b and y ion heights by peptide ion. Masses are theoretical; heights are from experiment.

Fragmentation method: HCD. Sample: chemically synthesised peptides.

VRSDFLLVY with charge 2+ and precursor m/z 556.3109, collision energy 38
182.0812 34 y1
256.1768 2 b2
281.1496 14 y2
458.2358 21 b4
605.3042 36 b5
718.3882 91 b6
831.4723 100 b7
930.5407 9 b8

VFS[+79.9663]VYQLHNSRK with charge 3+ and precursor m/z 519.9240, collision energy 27
147.1128 8 y1
247.1441 33 b2
321.1775 7 y5²⁺
377.7196 4 y6²⁺
390.2459 4 y3
414.1425 7 b3
441.7488 9 y7²⁺
504.2889 15 y4
523.2805 64 y8²⁺
572.8147 36 y9²⁺
641.3478 22 y5
656.3139 100 y10²⁺
729.8481 28 y11²⁺
754.4318 18 y6
882.4904 9 y7
1045.5537 3 y8

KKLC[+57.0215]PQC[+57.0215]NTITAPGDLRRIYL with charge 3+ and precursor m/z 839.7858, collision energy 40
129.1022 100 b2²⁺
132.1019 3 y1
257.1972 21 b2
295.1652 4 y2
360.7294 30 y5²⁺
370.2813 11 b3
417.2714 45 y6²⁺
530.3119 11 b4
551.8220 11 y9²⁺
564.3504 19 y4
587.3406 5 y10²⁺
637.8644 9 y11²⁺
694.4064 4 y12²⁺
720.4515 14 y5
744.9303 7 y13²⁺
801.9517 7 y14²⁺
833.5356 43 y6
881.9670 11 y15²⁺
915.4539 3 b7
945.9963 9 y16²⁺
994.5228 32 y17²⁺
1074.5381 19 y18²⁺
1102.6367 10 y9
1131.0801 8 y19²⁺
1274.7216 7 y11

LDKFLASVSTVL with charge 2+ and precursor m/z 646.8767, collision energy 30
132.1019 42 y1
229.1183 30 b2
231.1703 100 y2
357.2133 30 b3
419.2500 16 y4
437.7553 58 b8²⁺
481.2713 19 b9²⁺
504.2816 23 b4
590.3346 42 y11²⁺
617.3657 56 b5
688.4028 82 b6
775.4349 70 b7
874.5033 82 b8
961.5353 25 b9
1062.5830 61 b10
1161.6514 12 b11

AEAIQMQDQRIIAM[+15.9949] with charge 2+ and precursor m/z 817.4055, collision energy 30
166.0532 32 y1
201.0870 44 b2
237.0903 60 y2
272.1241 100 b3
350.1744 8 y3
385.2082 20 b4
463.2585 2 y4
513.2667 8 b5
586.2798 18 b10²⁺
619.3596 9 y5
625.3050 3 y10²⁺
642.8219 4 b11²⁺
644.3073 5 b6
747.4182 20 y6
772.3658 3 b7
862.4451 19 y7
990.5037 27 y8
1121.5442 40 y9
1171.5525 10 b10
1249.6028 33 y10
1284.6365 9 b11
1362.6868 4 y11
1397.7206 20 b12
1433.7239 2 y12
1468.7577 4 b13

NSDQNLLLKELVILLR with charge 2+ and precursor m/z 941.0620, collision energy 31
175.1190 34 y1
202.0822 8 b2
288.2030 25 y2
401.2871 22 y3
445.1678 10 b4
514.3712 22 y4
559.2107 12 b5
613.4396 10 y5
672.2947 29 b6
726.5236 26 y6
783.0110 29 y13²⁺
840.5245 11 y14²⁺
855.5662 59 y7
884.0406 12 y15²⁺
983.6612 83 y8
1096.7452 100 y9
1209.8293 85 y10
1268.6844 7 b11
1322.9133 20 y11
1436.9563 10 y12

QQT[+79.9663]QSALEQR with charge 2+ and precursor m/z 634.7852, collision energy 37
175.1190 28 y1
257.1244 9 b2
303.1775 57 y2
432.2201 33 y3
438.1384 6 b3
545.3042 36 y4
616.3413 48 y5
703.3734 100 y6
831.4319 38 y7

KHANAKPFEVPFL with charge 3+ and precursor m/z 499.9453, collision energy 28
132.1019 45 y1
266.1612 5 b2
279.1703 12 y2
337.1983 4 b3
376.2231 17 y3
447.7509 2 b8²⁺
451.2412 1 b4
512.2722 15 b9²⁺
522.2783 6 b5
561.8063 100 b10²⁺
610.3328 23 b11²⁺
650.3733 3 b6
683.8669 42 b12²⁺
747.4260 1 b7
894.4944 3 b8
1122.6055 2 b10

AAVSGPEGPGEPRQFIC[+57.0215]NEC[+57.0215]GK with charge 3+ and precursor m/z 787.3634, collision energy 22
143.0815 6 b2
242.1499 18 b3
329.1819 12 b4
386.2034 9 b5
669.3203 3 b8
704.8267 21 y11²⁺
846.3851 29 y14²⁺
874.8958 29 y15²⁺
939.4171 3 y16²⁺
952.4371 6 b11
987.9435 85 y17²⁺
1016.4542 65 y18²⁺
1059.9702 100 y19²⁺
1109.5044 12 y20²⁺

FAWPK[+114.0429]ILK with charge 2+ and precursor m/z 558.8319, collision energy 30
147.1128 6 y1
219.1128 17 b2
260.1969 3 y2
356.7394 7 y5²⁺
373.2809 2 y3
405.1921 5 b3
449.7791 28 y6²⁺
615.4188 6 y4
712.4716 100 y5
898.5509 31 y6
969.5880 9 y7